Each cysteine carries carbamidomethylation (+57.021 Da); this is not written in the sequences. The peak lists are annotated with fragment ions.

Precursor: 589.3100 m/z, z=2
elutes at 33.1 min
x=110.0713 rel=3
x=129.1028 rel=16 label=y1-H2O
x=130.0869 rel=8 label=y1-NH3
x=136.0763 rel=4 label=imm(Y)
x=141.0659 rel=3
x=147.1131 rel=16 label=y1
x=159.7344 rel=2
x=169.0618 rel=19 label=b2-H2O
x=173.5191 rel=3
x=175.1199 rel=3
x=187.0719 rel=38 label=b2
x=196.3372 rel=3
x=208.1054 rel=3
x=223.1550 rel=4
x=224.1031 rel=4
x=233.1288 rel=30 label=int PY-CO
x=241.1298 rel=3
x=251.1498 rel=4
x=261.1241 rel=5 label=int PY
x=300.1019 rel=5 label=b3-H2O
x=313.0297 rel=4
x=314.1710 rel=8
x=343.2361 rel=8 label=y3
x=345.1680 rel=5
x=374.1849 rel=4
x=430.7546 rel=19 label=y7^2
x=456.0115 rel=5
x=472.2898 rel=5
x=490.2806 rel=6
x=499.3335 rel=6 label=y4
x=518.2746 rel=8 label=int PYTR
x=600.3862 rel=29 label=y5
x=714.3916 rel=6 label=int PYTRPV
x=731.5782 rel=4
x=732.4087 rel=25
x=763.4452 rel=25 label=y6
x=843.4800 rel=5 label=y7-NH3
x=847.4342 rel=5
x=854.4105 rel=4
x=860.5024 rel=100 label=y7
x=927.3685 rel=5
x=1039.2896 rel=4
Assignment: EGMPYTRPVK
Assignment confidence: 0.99
Modified residues: none
Calculated mass: 1176.5961 Da
Error: +7.9 ppm
Source protein: WD repeat-containing protein 44 (WDR44, Q5JSH3)
Species: Homo sapiens

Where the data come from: The sample material stems from Homo sapiens. The technique used to fragment the peptides was HCD.